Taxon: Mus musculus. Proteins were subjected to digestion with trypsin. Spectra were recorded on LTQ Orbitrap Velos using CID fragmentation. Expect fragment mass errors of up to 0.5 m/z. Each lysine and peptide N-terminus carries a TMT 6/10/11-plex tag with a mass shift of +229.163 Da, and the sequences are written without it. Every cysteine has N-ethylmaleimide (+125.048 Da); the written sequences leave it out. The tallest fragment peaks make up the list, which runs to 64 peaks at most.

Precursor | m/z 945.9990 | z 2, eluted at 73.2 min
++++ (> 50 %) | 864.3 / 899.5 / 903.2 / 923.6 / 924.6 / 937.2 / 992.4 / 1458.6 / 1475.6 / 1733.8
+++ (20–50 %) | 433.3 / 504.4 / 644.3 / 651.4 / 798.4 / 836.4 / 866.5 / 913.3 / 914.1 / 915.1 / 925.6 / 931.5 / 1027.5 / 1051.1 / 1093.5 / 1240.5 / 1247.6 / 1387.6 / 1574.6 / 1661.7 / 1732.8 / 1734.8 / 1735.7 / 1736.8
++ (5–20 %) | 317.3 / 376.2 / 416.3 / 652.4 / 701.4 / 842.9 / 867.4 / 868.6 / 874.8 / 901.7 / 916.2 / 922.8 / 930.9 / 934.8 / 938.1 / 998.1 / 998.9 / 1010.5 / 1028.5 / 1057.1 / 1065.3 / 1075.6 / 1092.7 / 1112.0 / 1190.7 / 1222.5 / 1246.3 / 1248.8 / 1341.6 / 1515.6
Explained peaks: 376.2 y1 +K; 433.3 y2 +G; 504.4 y3 +A; 651.4 y4 +F; 798.4 y5 +F; 899.5 y6 +T; 1027.5 y7 +Q; 1190.7 y8 +Y; 1247.6 y9 +G; 1475.6 y10 +C; 1574.6 y11 +V; 317.3 b1 +S; 416.3 b2 +V; 644.3 b3 +C; 701.4 b4 +G; 864.3 b5 +Y; 992.4 b6 +Q; 1093.5 b7 +T; 1240.5 b8 +F; 1387.6 b9 +F; 1458.6 b10 +A; 1515.6 b11 +G; 1010.5 y7-NH3; 1222.5 b8-H2O; 836.4 a5; 937.2 precursor-H2O²⁺; 652.4 y4 M+1; 1028.5 y7 M+1; 1248.8 y9 M+1
Sequences that fit:
- SVCGYQTFFAGK	confident
Mods: only the fixed ones
Chemical formula: C82[13C]8H133N17[15N]2O23S
Precursor mass error: +4.4 ppm
Protein match: N-acetylglucosamine-6-sulfatase (Gns, Q8BFR4)
Organism: Mus musculus
Measured neutral mass: 1889.983 Da